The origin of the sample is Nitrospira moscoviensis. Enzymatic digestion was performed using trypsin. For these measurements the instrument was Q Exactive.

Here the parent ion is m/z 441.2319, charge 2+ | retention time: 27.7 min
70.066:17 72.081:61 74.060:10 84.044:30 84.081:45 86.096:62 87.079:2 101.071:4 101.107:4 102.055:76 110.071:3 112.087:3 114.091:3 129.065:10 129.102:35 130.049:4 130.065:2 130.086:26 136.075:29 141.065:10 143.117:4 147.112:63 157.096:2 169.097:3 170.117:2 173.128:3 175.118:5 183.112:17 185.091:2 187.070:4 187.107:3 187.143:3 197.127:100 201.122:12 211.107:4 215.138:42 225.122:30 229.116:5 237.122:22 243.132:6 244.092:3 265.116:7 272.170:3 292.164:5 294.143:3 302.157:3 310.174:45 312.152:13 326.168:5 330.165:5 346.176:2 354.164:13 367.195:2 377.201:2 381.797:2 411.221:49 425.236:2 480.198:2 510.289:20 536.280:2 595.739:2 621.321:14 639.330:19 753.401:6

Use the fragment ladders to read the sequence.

At charge 2+, a precursor m/z of 441.2319 gives a neutral mass of 880.449 Da.

y series from the C-terminal end, starting value H2O + H+ (19.018):
y1 147.112: +128.094 = K
y2 310.174: +163.062 = Y
y3 411.221: +101.047 = T
y4 510.289: +99.068 = V
y5 639.330: +129.041 = E
Between the last y ion and the whole peptide (MH+): 242.13 = a gap that fits E + L/I, or K + N (order open)

What the steps support is [242.13 Da]EVTYK; they leave the rest open.

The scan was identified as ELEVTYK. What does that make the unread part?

EL accounts for the 242.13 gap (calc. 242.127).
The whole peptide comes to 880.454 Da, against 880.449 measured.

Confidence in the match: very strong, 99%
Annotated peaks:
72.081,imm. V
74.060,imm. T
84.044,imm. E-H2O
84.081,imm. K-NH3
86.096,imm. L/I
101.107,imm. K
102.055,a1
129.102,y1-H2O
130.086,y1-NH3
136.075,imm. Y
147.112,y1
173.128,internal VT-CO
183.112,internal VT-H2O
201.122,internal VT
211.107,internal EV-H2O
215.138,a2
225.122,b2-H2O
229.116,internal EV
237.122,internal TY-CO
243.132,b2
265.116,internal TY
292.164,y2-H2O
310.174,y2
312.152,internal EVT-H2O
330.165,internal EVT
354.164,b3-H2O
411.221,y3
510.289,y4
621.321,y5-H2O
639.330,y5